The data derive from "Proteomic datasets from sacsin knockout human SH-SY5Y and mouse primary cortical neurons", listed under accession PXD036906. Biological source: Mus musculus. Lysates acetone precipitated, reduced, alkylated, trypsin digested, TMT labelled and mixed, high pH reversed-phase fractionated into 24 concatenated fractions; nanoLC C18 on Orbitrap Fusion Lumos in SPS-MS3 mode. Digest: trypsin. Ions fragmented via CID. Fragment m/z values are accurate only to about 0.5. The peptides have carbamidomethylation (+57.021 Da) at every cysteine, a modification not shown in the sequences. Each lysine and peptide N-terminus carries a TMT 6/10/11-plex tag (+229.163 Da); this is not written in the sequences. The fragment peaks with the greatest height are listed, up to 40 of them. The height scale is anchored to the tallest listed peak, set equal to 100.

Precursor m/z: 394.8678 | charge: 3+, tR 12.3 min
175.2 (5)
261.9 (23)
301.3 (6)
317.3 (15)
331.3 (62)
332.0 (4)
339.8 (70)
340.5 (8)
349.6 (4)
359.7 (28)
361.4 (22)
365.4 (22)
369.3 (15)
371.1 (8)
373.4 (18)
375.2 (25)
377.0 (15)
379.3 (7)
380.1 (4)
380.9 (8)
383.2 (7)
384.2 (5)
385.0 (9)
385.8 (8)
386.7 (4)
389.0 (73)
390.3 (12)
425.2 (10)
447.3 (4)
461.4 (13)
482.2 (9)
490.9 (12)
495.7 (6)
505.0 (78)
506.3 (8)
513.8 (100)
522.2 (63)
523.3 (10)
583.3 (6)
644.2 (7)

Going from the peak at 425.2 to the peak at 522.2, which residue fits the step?
Here the gap is 97.0, a match for proline (P) with its residue mass of 97.1.

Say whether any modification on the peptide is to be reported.
None.

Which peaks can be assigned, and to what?
175.2 y(1), 425.2 y(3), 522.2 y(4), 339.8 y(5)^2+, 390.3 b(1), 331.3 b(3)^2+, 461.4 b(5)^2+, 644.2 b(3)-17, 495.7 b(6)-18^2+, 261.9 y(4)^2+ or y(2), 505.0 b(6)^2+ or b(2), 389.0 p-18^3+, 523.3 y(4) M+1

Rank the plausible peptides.
- CDRPYSR, 0.99

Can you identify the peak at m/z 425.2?
m/z 425.2 is due to y(3), that is, the last 3 residues (YSR), charge 1+.

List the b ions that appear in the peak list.
b1, b3 and b5.

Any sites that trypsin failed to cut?
It has none.